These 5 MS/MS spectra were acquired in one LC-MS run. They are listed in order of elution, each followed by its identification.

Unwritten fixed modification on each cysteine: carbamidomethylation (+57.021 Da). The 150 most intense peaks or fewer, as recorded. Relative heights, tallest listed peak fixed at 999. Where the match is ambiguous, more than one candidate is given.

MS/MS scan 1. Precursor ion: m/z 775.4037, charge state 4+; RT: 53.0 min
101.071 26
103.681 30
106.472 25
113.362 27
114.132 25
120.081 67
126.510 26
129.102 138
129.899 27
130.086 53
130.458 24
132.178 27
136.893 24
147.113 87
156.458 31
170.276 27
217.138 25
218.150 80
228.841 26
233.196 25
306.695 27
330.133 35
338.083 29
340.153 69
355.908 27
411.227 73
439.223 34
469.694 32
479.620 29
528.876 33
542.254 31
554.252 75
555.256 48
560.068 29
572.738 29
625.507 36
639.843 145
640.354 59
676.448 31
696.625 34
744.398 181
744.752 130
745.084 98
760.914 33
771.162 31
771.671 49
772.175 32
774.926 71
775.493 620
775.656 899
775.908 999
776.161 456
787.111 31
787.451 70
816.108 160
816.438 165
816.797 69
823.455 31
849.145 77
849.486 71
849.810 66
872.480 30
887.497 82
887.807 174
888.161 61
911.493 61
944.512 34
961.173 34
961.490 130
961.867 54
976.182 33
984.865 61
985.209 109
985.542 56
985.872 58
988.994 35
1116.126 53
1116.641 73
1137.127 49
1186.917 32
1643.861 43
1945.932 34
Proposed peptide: [-17.0265]-QIDVDVSKPDLTAALRDVRQQYESVAAK
Probability correct: 0.90
Modified residues: cyclisation to pyroglutamate on the N-terminus
Identified fragments:
101.071 → Q immonium
129.102 → y1-18
130.086 → y1-17
147.113 → y1
218.150 → y2
330.133 → int DVD
340.153 → b3
411.227 → a4
439.223 → b4
554.252 → b5
555.256 → b5 iso1
639.843 → y11^2
744.398 → y20^3
771.162 → prec-17^4
787.111 → y21^3
787.451 → y21^3 iso1
816.108 → y22^3
816.438 → y22^3 iso1
823.455 → y14-17^2
849.145 → y23^3
849.486 → y23^3 iso1
887.497 → y24^3
944.512 → y17-18^2
961.173 → b26^3
984.865 → b27^3

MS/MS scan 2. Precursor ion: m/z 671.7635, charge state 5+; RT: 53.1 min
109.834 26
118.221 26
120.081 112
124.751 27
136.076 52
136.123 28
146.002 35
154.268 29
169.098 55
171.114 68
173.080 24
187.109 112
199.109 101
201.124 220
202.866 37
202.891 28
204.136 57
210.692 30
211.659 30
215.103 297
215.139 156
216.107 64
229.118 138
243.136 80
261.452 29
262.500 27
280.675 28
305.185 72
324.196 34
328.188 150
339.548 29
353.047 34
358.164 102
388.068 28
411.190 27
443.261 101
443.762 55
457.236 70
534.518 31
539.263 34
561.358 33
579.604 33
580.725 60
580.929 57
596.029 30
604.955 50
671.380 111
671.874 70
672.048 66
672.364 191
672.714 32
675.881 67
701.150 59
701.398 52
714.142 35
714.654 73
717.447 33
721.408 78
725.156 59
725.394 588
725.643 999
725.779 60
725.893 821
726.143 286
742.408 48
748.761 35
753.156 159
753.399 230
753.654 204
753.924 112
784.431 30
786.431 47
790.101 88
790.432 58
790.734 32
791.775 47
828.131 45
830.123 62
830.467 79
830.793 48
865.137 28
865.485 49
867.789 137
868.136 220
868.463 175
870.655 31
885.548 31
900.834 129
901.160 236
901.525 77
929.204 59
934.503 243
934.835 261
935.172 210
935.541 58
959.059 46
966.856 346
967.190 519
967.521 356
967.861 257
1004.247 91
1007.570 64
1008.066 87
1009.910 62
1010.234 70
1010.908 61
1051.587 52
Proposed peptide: VDLEPTVIDEVRTGTYRQLFHPEQLITGK
Probability correct: 0.90
Modified residues: none
Identified fragments:
120.081 → F immonium
136.076 → Y immonium
187.109 → a2
201.124 → y4-17^2
204.136 → y2
215.103 → b2
216.107 → b2 iso1
305.185 → y3
328.188 → b3
358.164 → int DLE
443.261 → y8^2
443.762 → y8^2 iso1
457.236 → b4
725.394 → b13-18^2
725.893 → b13-17^2
748.761 → y19^3
791.775 → y20^3
830.123 → y21^3
865.485 → y14^2
867.789 → y22^3
900.834 → y23^3
934.503 → y24^3
934.835 → y24^3 iso1
935.172 → y24^3 iso2
966.856 → y25^3
967.190 → y25^3 iso1
967.521 → y25^3 iso2
967.861 → y25^3 iso3

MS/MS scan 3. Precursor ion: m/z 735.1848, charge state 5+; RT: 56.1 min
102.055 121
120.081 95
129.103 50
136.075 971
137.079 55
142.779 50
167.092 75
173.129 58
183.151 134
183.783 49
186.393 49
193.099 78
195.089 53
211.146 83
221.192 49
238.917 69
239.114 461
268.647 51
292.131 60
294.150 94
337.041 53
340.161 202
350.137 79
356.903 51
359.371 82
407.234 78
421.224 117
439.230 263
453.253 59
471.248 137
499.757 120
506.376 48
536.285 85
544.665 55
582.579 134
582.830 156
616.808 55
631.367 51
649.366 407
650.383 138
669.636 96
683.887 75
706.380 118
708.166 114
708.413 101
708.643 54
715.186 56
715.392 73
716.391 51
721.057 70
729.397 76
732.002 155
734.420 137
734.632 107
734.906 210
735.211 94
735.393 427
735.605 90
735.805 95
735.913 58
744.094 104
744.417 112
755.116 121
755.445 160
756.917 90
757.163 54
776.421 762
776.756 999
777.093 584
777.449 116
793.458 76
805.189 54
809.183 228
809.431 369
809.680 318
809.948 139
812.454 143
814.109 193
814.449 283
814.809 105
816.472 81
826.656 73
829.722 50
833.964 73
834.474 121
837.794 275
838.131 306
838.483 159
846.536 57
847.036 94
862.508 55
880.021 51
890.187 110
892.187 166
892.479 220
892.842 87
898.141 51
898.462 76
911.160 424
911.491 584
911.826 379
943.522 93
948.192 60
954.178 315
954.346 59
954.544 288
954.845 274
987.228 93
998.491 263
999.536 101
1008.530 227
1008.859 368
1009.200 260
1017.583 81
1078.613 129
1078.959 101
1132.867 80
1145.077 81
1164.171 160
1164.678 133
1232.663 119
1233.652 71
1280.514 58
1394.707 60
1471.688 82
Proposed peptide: THTVPIYEGYALPHAILRLDLAGRDLTDYLM[+15.9949]K
Probability correct: 0.90
Modified residues: oxidation on M31
Identified fragments:
102.055 → E immonium
129.103 → y1-18
136.075 → Y immonium
137.079 → Y immonium iso1
183.151 → int PI-28
211.146 → int PI
239.114 → b2
268.647 → b5^2
292.131 → int GYA
294.150 → y2
340.161 → b3
350.137 → int YEG
407.234 → y3
421.224 → b4-18
439.230 → b4
471.248 → b8^2
499.757 → b9^2
536.285 → b5
616.808 → b11^2
631.367 → b6-18
649.366 → b6
706.380 → y12^2
776.421 → y20^3
776.756 → y20^3 iso1
777.093 → y20^3 iso2
814.109 → y21^3
814.449 → y21^3 iso1
837.794 → y22^3
838.131 → y22^3 iso1
898.462 → y15^2
911.160 → y24^3
911.491 → y24^3 iso1
911.826 → y24^3 iso2
954.178 → y25^3
998.491 → b9
1008.530 → y26^3
1008.859 → y26^3 iso1
1009.200 → y26^3 iso2
1394.707 → y12-17

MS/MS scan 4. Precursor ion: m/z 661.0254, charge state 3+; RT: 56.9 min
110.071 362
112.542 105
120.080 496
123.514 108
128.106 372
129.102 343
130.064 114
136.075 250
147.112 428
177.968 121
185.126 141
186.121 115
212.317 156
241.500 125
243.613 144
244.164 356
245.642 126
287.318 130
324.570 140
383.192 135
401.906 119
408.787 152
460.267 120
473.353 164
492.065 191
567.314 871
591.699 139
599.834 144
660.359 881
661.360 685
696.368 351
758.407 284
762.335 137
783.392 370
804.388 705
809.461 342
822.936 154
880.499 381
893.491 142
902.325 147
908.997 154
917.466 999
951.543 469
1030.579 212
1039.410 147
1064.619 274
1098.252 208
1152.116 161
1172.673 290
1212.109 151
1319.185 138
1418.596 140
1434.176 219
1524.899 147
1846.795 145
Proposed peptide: KNVFDEAILAALEPPEPK
Probability correct: 0.90
Modified residues: none
Identified fragments:
120.080 → F immonium
129.102 → y1-18
147.112 → y1
244.164 → y2
567.314 → y5
696.368 → y6
804.388 → b7
917.466 → b8
1064.619 → y10

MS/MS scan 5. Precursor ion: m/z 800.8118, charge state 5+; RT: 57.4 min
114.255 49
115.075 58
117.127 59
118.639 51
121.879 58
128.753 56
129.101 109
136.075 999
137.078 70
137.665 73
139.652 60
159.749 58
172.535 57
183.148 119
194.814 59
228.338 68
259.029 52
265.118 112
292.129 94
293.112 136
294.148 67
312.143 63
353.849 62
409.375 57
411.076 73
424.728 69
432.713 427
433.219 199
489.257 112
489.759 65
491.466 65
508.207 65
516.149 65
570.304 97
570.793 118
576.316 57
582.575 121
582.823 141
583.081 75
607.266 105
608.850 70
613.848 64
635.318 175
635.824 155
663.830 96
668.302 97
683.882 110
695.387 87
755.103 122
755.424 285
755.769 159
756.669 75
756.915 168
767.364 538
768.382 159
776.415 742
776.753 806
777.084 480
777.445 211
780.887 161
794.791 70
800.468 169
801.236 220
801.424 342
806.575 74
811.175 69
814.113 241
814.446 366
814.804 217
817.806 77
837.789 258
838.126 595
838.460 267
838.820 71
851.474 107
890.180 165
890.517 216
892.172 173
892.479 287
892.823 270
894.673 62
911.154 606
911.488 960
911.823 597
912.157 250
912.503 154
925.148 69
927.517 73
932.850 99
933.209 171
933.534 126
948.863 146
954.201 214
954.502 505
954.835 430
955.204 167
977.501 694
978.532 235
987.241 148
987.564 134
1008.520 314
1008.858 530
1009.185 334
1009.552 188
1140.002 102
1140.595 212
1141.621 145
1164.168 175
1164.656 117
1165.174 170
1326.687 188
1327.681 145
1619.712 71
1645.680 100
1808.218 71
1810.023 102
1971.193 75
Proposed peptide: GDGVTHTVPIYEGYALPHAILRLDLAGRDLTDYLM[+15.9949]K
Probability correct: 0.90
Modified residues: oxidation on M35
Identified fragments:
129.101 → y1-18
136.075 → Y immonium
137.078 → Y immonium iso1
292.129 → int GYA
294.148 → y2
432.713 → b9^2
433.219 → b9^2 iso1
489.257 → b10^2
489.759 → b10^2 iso1
570.304 → y4
570.793 → b11^2
635.318 → b12^2
635.824 → b12^2 iso1
663.830 → b13^2
668.302 → b7
767.364 → b8
776.415 → y20^3
776.753 → y20^3 iso1
777.084 → y20^3 iso2
814.113 → y21^3
814.446 → y21^3 iso1
837.789 → y22^3
838.126 → y22^3 iso1
838.460 → y22^3 iso2
911.154 → y24^3
911.488 → y24^3 iso1
911.823 → y24^3 iso2
912.157 → y24^3 iso3
925.148 → b26^3
977.501 → b10
1008.520 → y26^3
1008.858 → y26^3 iso1
1009.185 → y26^3 iso2

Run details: Source organism: Homo sapiens. Note that fragmentation was by HCD.